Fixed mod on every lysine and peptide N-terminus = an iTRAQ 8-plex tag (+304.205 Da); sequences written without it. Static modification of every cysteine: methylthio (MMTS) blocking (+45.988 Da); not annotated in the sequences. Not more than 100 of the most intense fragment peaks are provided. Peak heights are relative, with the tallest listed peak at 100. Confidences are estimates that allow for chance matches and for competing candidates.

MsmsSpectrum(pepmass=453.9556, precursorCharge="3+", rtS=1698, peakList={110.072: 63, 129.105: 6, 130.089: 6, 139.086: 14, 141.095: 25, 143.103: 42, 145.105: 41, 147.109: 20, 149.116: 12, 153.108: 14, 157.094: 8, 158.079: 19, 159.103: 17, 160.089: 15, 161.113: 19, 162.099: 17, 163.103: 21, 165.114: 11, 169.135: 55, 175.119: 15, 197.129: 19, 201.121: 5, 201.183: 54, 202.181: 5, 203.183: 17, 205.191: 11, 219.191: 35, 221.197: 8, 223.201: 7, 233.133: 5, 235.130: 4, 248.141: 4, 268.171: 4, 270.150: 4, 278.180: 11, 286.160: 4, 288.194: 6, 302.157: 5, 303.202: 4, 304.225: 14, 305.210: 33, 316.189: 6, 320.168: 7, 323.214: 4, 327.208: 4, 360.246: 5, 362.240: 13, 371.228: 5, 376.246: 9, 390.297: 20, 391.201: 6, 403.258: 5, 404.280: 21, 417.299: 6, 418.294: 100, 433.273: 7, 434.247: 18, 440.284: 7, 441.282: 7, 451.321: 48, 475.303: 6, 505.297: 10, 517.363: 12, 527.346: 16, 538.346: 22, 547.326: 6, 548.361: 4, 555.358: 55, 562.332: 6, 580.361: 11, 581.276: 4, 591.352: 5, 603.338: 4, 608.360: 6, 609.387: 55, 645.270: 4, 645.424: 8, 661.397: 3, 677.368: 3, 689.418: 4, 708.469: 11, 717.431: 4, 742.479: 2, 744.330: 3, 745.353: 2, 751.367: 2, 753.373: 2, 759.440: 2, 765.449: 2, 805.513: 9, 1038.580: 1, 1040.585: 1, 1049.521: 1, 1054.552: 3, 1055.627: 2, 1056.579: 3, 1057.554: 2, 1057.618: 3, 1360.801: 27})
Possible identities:
  IHPVASK (high)
Modifications: only the fixed ones; Elemental formula: C48[13C]14H106N16[15N]2O15; Intensity explained: 31%; From protein: Uridine 5'-monophosphate synthase (UMPS, P11172); Position in protein: 236-242; Precursor neutral mass: 1358.845 Da; Order not shown by the fragments: none
Peak annotations: imm H 110.07 | b(2)++ 278.18 | b(4)++ 376.25 | a(1)+ 390.30 | y(5)++ 403.26 | b(1)+ 418.29 | y(1)+ 451.32 | y(2)+ 538.35 | b(2)+ 555.36 | y(3)+ 609.39 | y(4)+ 708.47 | y(5)+ 805.51

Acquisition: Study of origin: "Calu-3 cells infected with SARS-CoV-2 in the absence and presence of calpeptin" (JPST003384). Sampled organism(s): Homo sapiens. Sample details: strain: Calu-3; material: cells. enzyme=trypsin. Source instrument: TripleTOF 5600.